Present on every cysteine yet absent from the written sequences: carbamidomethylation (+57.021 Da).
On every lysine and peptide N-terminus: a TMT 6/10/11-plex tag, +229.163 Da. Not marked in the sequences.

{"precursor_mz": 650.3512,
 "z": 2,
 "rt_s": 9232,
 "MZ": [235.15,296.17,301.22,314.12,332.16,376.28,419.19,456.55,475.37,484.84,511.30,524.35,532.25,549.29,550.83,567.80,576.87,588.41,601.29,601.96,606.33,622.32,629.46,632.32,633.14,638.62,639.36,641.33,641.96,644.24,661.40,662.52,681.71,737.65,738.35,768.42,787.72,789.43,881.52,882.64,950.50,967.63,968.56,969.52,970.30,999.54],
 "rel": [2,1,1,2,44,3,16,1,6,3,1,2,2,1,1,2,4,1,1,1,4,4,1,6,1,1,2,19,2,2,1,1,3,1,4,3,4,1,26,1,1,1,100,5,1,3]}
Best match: APLQELSPSE
How sure: 0.99
Mods: only the fixed ones | Formula: C54[13C]4H95N12[15N]O20 | Theoretical neutral mass: 1298.6921 Da | Precursor mass error: -3.3 ppm | Explained intensity: 77% | Protein match: 4-hydroxy-2-oxoglutarate aldolase, mitochondrial (Hoga1, A6JHA2) | Protein positions: 298-307 | Protein's organism: Rattus norvegicus | Measured neutral mass: 1298.688 Da
Peak identities:
235.15 y2
332.16 y3
419.19 y4
622.32 b4-NH3
639.36 b4
641.33 prec-H2O^2
768.42 b5
881.52 b6
882.64 b6 13C
968.56 b7
969.52 b7 13C
999.54 y9

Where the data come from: This one is from Rattus norvegicus. Experimental condition: strain: Han Wistar (RjHan:WI); time: 12 weeks on diet; diet: CDAA and CSAA animals mixed in one TMT plex. Digestion of the proteins employed trypsin. Precursors were fragmented using CID; instrument: Orbitrap Fusion Lumos. Fragment masses are of low resolution, good to about 0.5 m/z.